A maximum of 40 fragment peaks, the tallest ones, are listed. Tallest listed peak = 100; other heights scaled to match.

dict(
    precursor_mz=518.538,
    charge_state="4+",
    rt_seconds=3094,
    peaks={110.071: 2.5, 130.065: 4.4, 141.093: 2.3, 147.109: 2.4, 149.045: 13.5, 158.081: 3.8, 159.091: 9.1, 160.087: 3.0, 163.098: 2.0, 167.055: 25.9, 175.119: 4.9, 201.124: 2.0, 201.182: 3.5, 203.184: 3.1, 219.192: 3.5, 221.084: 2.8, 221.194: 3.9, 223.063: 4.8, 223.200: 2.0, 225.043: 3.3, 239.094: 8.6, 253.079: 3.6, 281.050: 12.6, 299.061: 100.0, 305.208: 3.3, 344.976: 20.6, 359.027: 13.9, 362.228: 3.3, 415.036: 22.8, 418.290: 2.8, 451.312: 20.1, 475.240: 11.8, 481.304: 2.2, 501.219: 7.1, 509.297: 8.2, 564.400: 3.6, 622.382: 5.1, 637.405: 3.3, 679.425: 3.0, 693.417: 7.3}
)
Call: (itraq8)-GFLAINNDGWDLK(itraq8), very high
Elemental formula: C81[13C]14H147N23[15N]2O26 | Share of listed intensity explained: 18% | Backbone bonds with an ion: 7 of 12 | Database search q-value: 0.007
Labelled peaks: 159.091 is immonium W, 305.208 is whole tag, 362.228 is b1, 451.312 is y1, 481.304 is a2, 509.297 is b2, 564.400 is y2, 622.382 is b3, 679.425 is y3, 693.417 is b4

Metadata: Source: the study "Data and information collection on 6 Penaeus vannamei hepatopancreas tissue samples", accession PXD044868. Organism of origin: Penaeus vannamei. Sample conditions: material: hepatopancreas; treatment: white spot syndrome virus infection; time: 12 h post infection. Digest: trypsin. Analysis was carried out on Q Exactive HF.